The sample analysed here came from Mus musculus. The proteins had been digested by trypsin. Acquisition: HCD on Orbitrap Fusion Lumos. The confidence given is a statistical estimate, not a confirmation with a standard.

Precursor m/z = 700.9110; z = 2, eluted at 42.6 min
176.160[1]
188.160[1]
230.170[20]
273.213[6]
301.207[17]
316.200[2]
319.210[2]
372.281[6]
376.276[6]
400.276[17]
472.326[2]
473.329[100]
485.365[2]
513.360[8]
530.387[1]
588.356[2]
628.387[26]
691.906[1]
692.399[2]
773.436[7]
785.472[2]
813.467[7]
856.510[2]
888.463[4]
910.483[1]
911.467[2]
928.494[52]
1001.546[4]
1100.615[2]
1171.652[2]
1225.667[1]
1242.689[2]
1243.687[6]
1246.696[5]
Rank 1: (tmt)-AVLDANDPK(tmt)
Match confidence: confident
Runners-up: nothing close
Chemical formula: C56[13C]8H107N13[15N]2O19
Calculated mass: 1399.8077 Da
Precursor error: -0.2 ppm
Matched intensity: 91%
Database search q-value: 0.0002
Protein: Sterol-4-alpha-carboxylate 3-dehydrogenase, decarboxylating (Nsdhl, Q9R1J0)
Residues: 171-179
Species: Mus musculus
Annotation: intact tag = 230.170, a_1 = 273.213, b_1 = 301.207, a_2 = 372.281, y_1 = 376.276, b_2 = 400.276, y_2 = 473.329, a_3 = 485.365, b_3 = 513.360, y_3 = 588.356, b_4 = 628.387, parent-H2O++ = 691.906, parent-NH3++ = 692.399, y_5 = 773.436, a_6 = 785.472, b_6 = 813.467, y_6 = 888.463, b_7-H2O = 910.483, b_7-NH3 = 911.467, b_7 = 928.494, y_7 = 1001.546, y_8 = 1100.615